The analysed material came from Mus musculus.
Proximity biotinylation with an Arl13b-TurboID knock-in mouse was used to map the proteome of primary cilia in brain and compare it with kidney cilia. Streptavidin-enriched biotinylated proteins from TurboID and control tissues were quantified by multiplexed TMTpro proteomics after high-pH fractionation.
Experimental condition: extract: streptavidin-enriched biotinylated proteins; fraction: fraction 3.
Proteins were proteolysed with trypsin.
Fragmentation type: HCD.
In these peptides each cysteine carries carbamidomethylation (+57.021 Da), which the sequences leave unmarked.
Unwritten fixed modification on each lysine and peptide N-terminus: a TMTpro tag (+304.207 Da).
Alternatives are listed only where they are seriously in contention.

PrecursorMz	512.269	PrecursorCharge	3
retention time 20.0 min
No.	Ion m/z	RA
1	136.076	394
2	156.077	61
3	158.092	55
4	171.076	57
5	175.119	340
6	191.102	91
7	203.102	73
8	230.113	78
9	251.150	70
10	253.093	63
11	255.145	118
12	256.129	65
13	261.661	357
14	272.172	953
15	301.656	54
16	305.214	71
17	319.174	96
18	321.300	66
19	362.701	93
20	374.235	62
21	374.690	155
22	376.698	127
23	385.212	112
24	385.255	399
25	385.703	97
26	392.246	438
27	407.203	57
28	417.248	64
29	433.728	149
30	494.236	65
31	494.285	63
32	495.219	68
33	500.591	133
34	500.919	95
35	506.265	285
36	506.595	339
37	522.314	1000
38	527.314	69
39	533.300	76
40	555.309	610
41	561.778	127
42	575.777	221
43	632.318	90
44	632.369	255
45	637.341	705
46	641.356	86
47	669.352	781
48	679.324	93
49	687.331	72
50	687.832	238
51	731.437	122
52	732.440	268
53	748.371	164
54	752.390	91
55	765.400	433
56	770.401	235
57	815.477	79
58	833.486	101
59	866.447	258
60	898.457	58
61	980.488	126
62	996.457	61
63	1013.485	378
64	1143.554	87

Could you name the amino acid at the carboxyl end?
Residue: arginine (R).

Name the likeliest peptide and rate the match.
1. SYNTQDHLPR, 99%

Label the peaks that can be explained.
mz,ion
136.076,Y immonium
158.092,y1-NH3
175.119,y1
230.113,internal-TQ
251.150,internal-HL
253.093,internal-DH
255.145,y2-NH3
261.661,y4++
272.172,y2
305.214,whole tag
319.174,y5++
374.690,y6-NH3++
385.255,y3
392.246,b1
433.728,y7++
494.236,internal-QDHL
506.265,p-H2O+++
506.595,p-NH3+++
522.314,y4
527.314,a2
555.309,b2
575.777,b7++
632.318,b8++
637.341,y5
641.356,a3
669.352,b3
748.371,y6-NH3
752.390,b4-H2O
765.400,y6
770.401,b4
866.447,y7
898.457,b5
980.488,y8
996.457,b6-NH3
1013.485,b6
1143.554,y9

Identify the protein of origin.
Dynamin-like GTPase OPA1, mitochondrial (Opa1, P58281), residues 281 to 290; number of other genes with the same peptide: 1.

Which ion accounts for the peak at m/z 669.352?
At m/z 669.352 the ion is b3, which denotes the first 3 residues (SYN), charge 1+.

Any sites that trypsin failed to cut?
None.

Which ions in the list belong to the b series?
b1, b2, b3, b4, b5, b6, b7 and b8.